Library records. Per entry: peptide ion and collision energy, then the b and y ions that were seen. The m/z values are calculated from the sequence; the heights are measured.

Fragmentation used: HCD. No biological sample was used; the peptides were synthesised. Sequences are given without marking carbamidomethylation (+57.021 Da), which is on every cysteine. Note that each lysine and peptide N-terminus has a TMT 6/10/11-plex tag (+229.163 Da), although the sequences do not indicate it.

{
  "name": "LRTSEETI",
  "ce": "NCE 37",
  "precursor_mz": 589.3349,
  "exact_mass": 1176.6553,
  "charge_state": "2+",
  "mz": [132.102,233.150,343.254,344.221,408.742,473.264,499.355,523.788,687.435,816.478,835.416,945.520,1046.568],
  "intensity": [250,440,40,60,390,999,40,719,40,130,60,210,60],
  "assignment": ["y1","y2","b1","b4++","b5++","b6++","b2","b7++","b4","b5","y7","b6","b7"]
}

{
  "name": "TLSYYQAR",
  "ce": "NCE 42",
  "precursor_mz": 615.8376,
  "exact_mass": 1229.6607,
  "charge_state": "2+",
  "mz": [175.119,246.156,331.218,374.215,444.302,531.334,537.278,694.397,700.341,787.373,857.461,900.457,985.519],
  "intensity": [999,150,460,110,290,839,110,629,100,180,220,160,70],
  "assignment": ["y1","y2","b1","y3","b2","b3","y4","b4","y5","y6","b5","y7","b6"]
}

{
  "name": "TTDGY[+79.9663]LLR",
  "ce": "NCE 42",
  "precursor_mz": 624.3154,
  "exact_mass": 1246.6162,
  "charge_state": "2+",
  "mz": [175.119,288.203,331.218,401.287,432.266,547.292,604.314,701.338,816.365,847.344,917.413,960.428],
  "intensity": [999,120,150,50,60,360,370,559,60,390,100,130],
  "assignment": ["y1","y2","b1","y3","b2","b3","b4","y5","y6","b5","y7","b6"]
}

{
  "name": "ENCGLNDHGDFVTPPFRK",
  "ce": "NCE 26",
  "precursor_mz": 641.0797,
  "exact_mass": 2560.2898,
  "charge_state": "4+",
  "mz": [359.213,376.276,437.279,487.803,510.619,537.337,548.961,585.264,586.976,610.871,613.775,624.670,643.678,668.385,671.288,690.308,696.896,735.035,744.822,765.425,794.357,803.392,822.938,844.880,879.960,917.435,1032.462],
  "intensity": [30,60,40,70,609,60,120,440,200,320,160,30,50,230,260,160,999,30,80,160,60,190,70,60,60,40,190],
  "assignment": ["b1","y1","y5++","y6++","y11+++","y7++","y12+++","b8++","y13+++","y8++","b9++","y14+++","y15+++","y9++","b10++","b4","y10++","y17+++","b11++","y11++","b12++","b5","y12++","b13++","y13++","b6","b7"]
}

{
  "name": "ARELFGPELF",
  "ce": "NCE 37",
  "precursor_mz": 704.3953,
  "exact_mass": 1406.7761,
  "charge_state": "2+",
  "mz": [166.086,279.170,301.207,423.755,452.266,457.308,500.793,505.266,562.287,565.314,586.351,621.856,699.435,846.503,903.525,1000.578,1107.583,1129.620,1242.704],
  "intensity": [90,70,10,40,120,30,190,30,10,999,40,160,50,70,140,20,10,220,10],
  "assignment": ["y1","y2","b1","b5++","b6++","b2","b7++","y4","y5","b8++","b3","b9++","b4","b5","b6","b7","y9","b8","b9"]
}

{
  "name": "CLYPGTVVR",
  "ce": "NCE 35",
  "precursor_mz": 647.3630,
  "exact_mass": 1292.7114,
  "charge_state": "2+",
  "mz": [175.119,274.187,373.256,390.201,474.303,503.285,531.325,628.378,666.348,791.441,820.422,904.525,921.470,1020.539],
  "intensity": [999,70,50,310,30,250,40,370,519,130,120,110,220,130],
  "assignment": ["y1","y2","y3","b1","y4","b2","y5","y6","b3","y7","b5","y8","b6","b7"]
}

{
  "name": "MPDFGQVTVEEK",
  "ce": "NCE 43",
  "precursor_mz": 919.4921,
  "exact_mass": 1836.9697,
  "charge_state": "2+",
  "mz": [361.211,376.276,458.263,505.318,573.290,633.351,634.361,720.359,733.429,777.380,834.477,905.439,933.545,1004.507,1105.555,1118.625,1265.694,1477.774],
  "intensity": [999,529,30,290,529,10,230,70,120,90,170,140,70,40,30,20,20,10],
  "assignment": ["b1","y1","b2","y2","b3","y9++","y3","b4","y4","b5","y5","b6","y6","b7","b8","y8","y9","y11"]
}

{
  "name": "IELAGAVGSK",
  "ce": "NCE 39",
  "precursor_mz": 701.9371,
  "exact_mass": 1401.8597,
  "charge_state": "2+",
  "mz": [343.254,376.276,463.308,472.297,520.329,585.381,619.398,656.418,690.435,713.440,747.456,784.477,818.493,883.545,931.577,940.567,1027.599,1060.620],
  "intensity": [509,270,170,999,669,450,300,340,150,280,440,370,350,180,200,60,40,220],
  "assignment": ["b1","y1","y2","b2","y3","b3","y4","b4","y5","b5","y6","b6","y7","b7","y8","b8","b9","y9"]
}

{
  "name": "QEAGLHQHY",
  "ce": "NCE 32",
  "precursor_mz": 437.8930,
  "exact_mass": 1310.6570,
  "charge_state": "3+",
  "mz": [182.081,292.632,319.140,349.174,358.229,377.685,413.204,433.240,447.199,487.271,497.269,558.308,565.799,584.258,615.330,728.414,754.363,865.473,993.531],
  "intensity": [260,260,240,50,320,50,60,160,60,699,220,200,80,190,999,490,110,160,90],
  "assignment": ["y1","y4++","y2","y5++","b1","y6++","y7++","b6++","y3","b2","b7++","b3","b8++","y4","b4","b5","y6","b6","b7"]
}

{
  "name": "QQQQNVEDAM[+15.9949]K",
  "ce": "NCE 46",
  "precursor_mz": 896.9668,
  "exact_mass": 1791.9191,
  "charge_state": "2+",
  "mz": [358.229,376.276,486.287,614.346,742.405,856.447,955.516,1084.558,1199.585],
  "intensity": [999,440,559,300,320,390,80,80,130],
  "assignment": ["b1","y1","b2","b3","b4","b5","b6","b7","b8"]
}